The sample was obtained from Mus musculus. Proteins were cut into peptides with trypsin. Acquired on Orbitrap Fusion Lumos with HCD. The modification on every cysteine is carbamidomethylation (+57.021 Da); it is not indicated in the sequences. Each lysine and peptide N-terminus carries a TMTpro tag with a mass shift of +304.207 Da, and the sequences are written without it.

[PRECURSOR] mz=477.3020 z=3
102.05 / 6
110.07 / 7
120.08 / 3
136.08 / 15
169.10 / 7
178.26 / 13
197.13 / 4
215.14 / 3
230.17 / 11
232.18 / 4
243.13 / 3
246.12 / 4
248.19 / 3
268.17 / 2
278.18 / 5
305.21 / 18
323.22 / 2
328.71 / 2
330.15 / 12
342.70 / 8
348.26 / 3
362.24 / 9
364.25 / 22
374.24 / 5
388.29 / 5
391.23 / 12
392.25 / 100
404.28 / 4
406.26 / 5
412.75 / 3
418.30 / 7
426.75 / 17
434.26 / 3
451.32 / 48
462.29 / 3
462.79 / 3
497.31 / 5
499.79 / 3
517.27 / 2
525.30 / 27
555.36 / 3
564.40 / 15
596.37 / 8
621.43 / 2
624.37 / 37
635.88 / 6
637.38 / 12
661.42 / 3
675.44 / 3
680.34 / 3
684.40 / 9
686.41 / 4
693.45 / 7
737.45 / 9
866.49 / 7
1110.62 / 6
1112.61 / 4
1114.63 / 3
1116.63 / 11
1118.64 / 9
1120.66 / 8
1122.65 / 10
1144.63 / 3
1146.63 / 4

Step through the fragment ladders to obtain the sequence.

Neutral precursor mass: 1428.884 Da, from m/z 477.3020 at charge 3+.

Reading from the C-terminal end, the y series starts at water plus a proton (19.018):
y1 451.32: +432.30 = K(+304.21)
y2 564.40: +113.08 = L/I
y3 693.45: +129.05 = E
Step from the final y ion to the whole peptide (MH+): 736.44 = a stretch that the mass alone does not identify

b fragments, read from the N-terminus, starting with one proton (1.007):
b1 362.24: +361.23 = G with the terminal +304.21
b2 525.30: +163.06 = Y
b3 624.37: +99.07 = V
b4 737.45: +113.08 = L/I
b5 866.49: +129.04 = E
Difference between MH+ less water and the last b ion: 545.39 = perhaps K(+304.21) + L/I (order unknown)

Sequence matched: GYVIELK (theoretical mass 1428.884 Da). The ladders do not distinguish L from I.

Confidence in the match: secure
Labelled peaks: 102.05 (immonium E), 136.08 (immonium Y), 305.21 (intact tag), 362.24 (b1), 451.32 (y1), 497.31 (a2), 525.30 (b2), 564.40 (y2), 596.37 (a3), 624.37 (b3), 675.44 (y3-H2O), 693.45 (y3), 737.45 (b4), 866.49 (b5)